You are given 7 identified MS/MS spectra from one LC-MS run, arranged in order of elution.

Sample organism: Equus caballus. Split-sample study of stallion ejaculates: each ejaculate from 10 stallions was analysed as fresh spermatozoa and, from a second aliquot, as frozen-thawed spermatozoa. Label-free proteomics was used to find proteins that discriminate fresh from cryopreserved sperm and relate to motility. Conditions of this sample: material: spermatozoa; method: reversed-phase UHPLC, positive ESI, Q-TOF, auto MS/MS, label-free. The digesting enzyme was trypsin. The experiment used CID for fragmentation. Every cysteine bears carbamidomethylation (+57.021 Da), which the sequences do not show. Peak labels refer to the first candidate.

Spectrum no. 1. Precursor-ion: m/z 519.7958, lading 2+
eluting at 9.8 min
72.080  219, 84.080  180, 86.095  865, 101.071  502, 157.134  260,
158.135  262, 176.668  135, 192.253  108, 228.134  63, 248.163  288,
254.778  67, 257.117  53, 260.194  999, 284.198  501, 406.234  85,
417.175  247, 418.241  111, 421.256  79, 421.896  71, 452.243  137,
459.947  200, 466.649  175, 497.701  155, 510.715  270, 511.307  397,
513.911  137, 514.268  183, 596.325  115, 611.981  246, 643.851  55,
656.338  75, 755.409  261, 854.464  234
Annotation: y2 260.19, y6 656.34, y7 755.41, y8 854.46, b3 284.20, a2 157.13, imm. V 72.08, imm. K-NH3 84.08, imm. L/I 86.10
Sequence: AIVVHGSDLK (confidence 0.90)
Elemental formula: C46H79N13O14 | Bond coverage: 4 of 9 | From protein: Sodium/potassium-transporting ATPase subunit alpha (ATP1A4, A0A9L0QX34) | Organism: Equus caballus | Observed mass: 1037.577 Da

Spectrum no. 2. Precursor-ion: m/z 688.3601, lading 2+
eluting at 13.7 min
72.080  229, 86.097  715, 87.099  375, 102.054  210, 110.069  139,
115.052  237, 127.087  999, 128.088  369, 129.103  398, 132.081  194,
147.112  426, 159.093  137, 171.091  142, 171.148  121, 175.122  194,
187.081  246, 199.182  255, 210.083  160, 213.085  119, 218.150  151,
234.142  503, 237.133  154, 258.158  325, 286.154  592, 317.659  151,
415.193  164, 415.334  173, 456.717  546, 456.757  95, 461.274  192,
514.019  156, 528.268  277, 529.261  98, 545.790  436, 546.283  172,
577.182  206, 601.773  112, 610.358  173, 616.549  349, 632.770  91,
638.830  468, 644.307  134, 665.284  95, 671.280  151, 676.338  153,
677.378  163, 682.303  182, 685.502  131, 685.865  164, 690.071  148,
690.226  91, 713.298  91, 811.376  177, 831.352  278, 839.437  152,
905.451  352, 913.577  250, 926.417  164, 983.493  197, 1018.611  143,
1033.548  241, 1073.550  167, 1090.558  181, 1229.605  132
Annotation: y1 147.11, y2 234.14, y8 905.45, y9 1033.55, y10 1090.56, y10(2+) 545.79, y11(2+) 638.83, b2 286.15, b7(2+) 415.19, b11 1229.61, y1-H2O 129.10, y10-NH3 1073.55, b7-H2O 811.38, b8-H2O(2+) 456.72, a2 258.16, imm. V 72.08, imm. L/I 86.10, imm. E 102.05, imm. W 159.09
Sequence: VWGKNDETLVSK (confidence 0.99)
Elemental formula: C61H98N16O20 | Bond coverage: 7 of 11 | From protein: Izumo sperm-oocyte fusion 1 (IZUMO1, A0A3Q2KUM8) | Organism: Equus caballus | Observed mass: 1374.706 Da

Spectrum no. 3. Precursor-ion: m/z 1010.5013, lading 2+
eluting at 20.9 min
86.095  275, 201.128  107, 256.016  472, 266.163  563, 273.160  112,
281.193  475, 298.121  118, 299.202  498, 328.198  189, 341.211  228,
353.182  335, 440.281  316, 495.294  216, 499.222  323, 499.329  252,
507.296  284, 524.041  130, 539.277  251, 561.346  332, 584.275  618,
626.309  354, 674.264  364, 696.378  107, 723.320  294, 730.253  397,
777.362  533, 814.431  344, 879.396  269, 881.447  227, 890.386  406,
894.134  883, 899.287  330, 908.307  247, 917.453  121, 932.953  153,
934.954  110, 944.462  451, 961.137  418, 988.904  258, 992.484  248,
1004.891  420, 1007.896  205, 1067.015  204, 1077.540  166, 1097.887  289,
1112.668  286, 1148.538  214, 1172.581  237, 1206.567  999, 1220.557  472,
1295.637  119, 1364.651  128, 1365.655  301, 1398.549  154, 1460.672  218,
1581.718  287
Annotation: y10 1077.54, y10(2+) 539.28, y11 1206.57, y13 1364.65, b5 440.28, b9 814.43, b15 1460.67, imm. L/I 86.10
Sequence: GVGIISEGTETAEDTTAQLK (confidence 0.90)
Elemental formula: C84H142N22O35 | Bond coverage: 5 of 19 | From protein: Sodium/potassium-transporting ATPase subunit alpha (ATP1A4, A0A9L0QX34) | Organism: Equus caballus | Observed mass: 2018.988 Da

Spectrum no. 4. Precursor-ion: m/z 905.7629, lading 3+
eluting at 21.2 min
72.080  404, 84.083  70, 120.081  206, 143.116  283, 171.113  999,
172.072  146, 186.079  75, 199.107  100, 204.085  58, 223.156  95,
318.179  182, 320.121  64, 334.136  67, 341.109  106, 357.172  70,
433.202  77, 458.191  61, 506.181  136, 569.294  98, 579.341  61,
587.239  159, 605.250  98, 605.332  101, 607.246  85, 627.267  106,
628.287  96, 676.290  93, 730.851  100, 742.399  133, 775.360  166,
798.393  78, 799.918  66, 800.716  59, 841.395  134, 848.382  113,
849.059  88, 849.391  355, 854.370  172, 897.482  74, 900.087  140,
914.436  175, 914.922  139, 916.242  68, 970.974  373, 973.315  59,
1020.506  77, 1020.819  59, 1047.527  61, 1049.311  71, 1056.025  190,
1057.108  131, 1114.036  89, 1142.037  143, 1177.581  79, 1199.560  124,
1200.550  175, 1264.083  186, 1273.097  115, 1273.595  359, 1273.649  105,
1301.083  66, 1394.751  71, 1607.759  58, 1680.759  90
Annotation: y5 569.29, y8 897.48, y15 1680.76, y16(2+) 914.44, y17(2+) 970.97, y18(2+) 1020.51, y19(2+) 1056.03, y21(2+) 1142.04, y22(2+) 1199.56, y23(2+) 1273.10, y23(3+) 849.06, b2 171.11, b3 318.18, b4 433.20, b6 605.25, b7 676.29, b8 775.36, y13-H2O(2+) 730.85, y19-NH3(2+) 1047.53, y23-H2O(2+) 1264.08, b6-H2O 587.24, a2 143.12, precursor-NH3(3+) 900.09, internal-FDG 320.12, imm. V 72.08, imm. F 120.08
Sequence: VAFDGDAVLFSDESDHIAKEHGLDK (confidence 0.90)
Elemental formula: C119H179N31O42 | Bond coverage: 10 of 24 | From protein: 5'-nucleotidase, cytosolic IB (NT5C1B, F7AJ59) | Organism: Equus caballus | Observed mass: 2714.267 Da

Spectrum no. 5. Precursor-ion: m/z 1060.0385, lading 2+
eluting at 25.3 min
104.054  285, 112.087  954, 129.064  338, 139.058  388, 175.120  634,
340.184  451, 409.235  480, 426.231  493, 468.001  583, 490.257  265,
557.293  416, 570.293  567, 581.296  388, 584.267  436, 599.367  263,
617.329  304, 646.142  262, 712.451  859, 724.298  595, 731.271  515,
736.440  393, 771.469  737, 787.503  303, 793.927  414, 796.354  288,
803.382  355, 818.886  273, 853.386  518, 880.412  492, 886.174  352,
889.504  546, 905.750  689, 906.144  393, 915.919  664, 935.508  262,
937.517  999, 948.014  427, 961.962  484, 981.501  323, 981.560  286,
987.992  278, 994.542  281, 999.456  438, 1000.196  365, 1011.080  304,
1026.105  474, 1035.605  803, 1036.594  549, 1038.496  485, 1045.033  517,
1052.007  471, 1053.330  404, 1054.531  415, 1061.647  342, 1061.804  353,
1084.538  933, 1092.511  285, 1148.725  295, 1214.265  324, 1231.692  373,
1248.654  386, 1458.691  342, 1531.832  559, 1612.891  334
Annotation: y1 175.12, y5 617.33, y11 1248.65, y16(2+) 961.96, b4 426.23, b9 999.46, b15(2+) 880.41, b7-H2O 853.39, imm. R-NH3 112.09
Sequence: VPQTCWVAGWGFLKENAR (confidence 0.90)
Elemental formula: C97H143N27O25S | Bond coverage: 7 of 17 | From protein: Acrosin (ACR, F6ZRT9) | Organism: Equus caballus | Observed mass: 2118.062 Da

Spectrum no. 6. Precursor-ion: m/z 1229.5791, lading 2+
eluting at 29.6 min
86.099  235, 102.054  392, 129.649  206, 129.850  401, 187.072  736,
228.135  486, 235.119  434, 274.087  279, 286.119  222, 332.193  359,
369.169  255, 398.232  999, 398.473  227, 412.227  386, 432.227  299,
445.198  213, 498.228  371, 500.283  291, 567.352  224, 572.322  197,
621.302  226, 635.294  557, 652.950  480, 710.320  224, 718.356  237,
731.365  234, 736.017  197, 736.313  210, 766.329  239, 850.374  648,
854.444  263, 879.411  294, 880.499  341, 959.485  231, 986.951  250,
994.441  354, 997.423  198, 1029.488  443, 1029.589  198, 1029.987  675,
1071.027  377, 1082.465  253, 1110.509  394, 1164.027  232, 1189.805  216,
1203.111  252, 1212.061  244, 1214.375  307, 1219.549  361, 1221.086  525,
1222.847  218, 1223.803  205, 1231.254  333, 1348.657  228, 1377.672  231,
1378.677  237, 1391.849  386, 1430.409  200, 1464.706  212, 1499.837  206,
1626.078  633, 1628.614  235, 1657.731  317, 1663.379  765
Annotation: y6 621.30, y8 850.37, y9 997.42, y10 1110.51, y13 1377.67, y14 1464.71, y19(2+) 1029.49, b4 498.23, b5 635.29, b6 766.33, b7 879.41, b8 994.44, b12 1348.66, b13(2+) 731.37, precursor-NH3(2+) 1221.09, imm. L/I 86.10, y19(2+) iso1 1029.99, y13 iso1 1378.68
Sequence: (+42.01)-MLNPHMLDSPAVIFDNGSGLCK (confidence 0.90)
Elemental formula: C106H168N28O33S3 | Bond coverage: 11 of 21 | From protein: Actin related protein T2 (ACTRT2, F7DVW3) | Organism: Equus caballus | Observed mass: 2457.144 Da

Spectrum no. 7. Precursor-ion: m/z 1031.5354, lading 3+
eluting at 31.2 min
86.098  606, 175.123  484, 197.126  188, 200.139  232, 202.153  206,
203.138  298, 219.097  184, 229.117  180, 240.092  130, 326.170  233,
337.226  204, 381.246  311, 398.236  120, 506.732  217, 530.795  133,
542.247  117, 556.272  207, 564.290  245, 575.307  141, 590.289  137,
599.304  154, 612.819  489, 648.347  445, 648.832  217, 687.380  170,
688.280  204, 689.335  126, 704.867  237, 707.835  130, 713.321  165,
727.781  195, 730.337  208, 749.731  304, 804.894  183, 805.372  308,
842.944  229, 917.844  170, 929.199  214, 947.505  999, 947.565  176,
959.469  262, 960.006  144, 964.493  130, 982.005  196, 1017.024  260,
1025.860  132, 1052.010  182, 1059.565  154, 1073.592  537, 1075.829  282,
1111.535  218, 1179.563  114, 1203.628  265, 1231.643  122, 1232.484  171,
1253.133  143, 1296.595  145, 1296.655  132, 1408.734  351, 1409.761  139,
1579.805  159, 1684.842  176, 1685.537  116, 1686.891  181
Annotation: y5 687.38, y7 947.51, y8(2+) 530.80, y10 1231.64, y14 1684.84, y14(2+) 842.94, b6 713.32, b9(2+) 506.73, b10 1111.54, b10(2+) 556.27, b11(2+) 612.82, b12(2+) 648.35, b13 1408.73, b13(2+) 704.87, b18(2+) 960.01, b19(2+) 1017.02, b22(2+) 1203.63, precursor-NH3(3+) 1025.86, internal-PVE 326.17, internal-ALPV 381.25, imm. L/I 86.10
Sequence: SVHPYEVAEVIALPVEQGNIPYLNWVR (confidence 0.90)
Elemental formula: C144H218N36O40 | Bond coverage: 11 of 26 | Observed mass: 3091.584 Da